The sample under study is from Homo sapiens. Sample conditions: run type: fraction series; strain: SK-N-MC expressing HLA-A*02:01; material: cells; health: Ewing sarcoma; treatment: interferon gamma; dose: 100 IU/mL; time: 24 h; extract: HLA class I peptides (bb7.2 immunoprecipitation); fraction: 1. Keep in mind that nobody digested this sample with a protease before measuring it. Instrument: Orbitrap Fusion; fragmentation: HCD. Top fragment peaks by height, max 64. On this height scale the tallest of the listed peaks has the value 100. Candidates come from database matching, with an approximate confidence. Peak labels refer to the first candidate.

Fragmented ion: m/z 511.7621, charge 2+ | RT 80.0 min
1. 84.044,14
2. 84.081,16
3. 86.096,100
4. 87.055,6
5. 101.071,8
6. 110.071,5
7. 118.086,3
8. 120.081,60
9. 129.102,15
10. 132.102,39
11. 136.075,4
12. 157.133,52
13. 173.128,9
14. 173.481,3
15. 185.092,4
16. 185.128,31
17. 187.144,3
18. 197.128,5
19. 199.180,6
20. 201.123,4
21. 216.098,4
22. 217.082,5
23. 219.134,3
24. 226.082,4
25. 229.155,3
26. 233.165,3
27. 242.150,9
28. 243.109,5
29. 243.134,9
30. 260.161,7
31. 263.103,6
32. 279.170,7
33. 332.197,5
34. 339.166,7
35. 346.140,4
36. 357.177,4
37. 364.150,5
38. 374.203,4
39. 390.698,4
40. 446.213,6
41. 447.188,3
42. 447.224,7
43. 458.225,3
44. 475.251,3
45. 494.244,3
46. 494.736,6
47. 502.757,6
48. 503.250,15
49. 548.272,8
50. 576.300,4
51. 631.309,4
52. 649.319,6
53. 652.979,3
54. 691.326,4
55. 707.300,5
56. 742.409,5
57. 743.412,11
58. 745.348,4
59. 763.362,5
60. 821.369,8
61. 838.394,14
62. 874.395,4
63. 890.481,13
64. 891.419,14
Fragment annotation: 132.102: y1 +L; 260.161: y2 +Q; 374.203: y3 +N; 475.251: y4 +T; 576.300: y5 +T; 691.326: y6 +D; 838.394: y7 +F; 185.128: b2 +AL; 332.197: b3 +F; 447.224: b4 +D; 548.272: b5 +T; 649.319: b6 +T; 763.362: b7 +N; 891.419: b8 +Q; 242.150: y2-H2O; 243.134: y2-NH3; 357.177: y3-NH3; 458.225: y4-NH3; 821.369: y7-NH3; 631.309: b6-H2O; 745.348: b7-H2O; 874.395: b8-NH3; 157.133: a2; 502.757: p-H2O 2+; 503.250: p-NH3 2+; 216.098: int(TN); 217.082: int(DT); 243.109: int(NQ); 263.103: int(FD); 346.140: int(FDT-H2O); 364.150: int(FDT); 84.044: imm Q-NH3; 86.096: imm L/I; 87.055: imm N; 101.071: imm Q; 120.081: imm F
Candidate sequences: {"ALFDTTNQL": "99%"}
Modifications: none
Molecular formula: C45H71N11O16
Share of listed intensity explained: 75%
Backbone bonds with an ion: 7 of 8
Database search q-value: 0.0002
Source protein: Apoptosis-resistant E3 ubiquitin protein ligase 1 (AREL1, O15033)
Location: 517-525
Observed mass: 1021.510 Da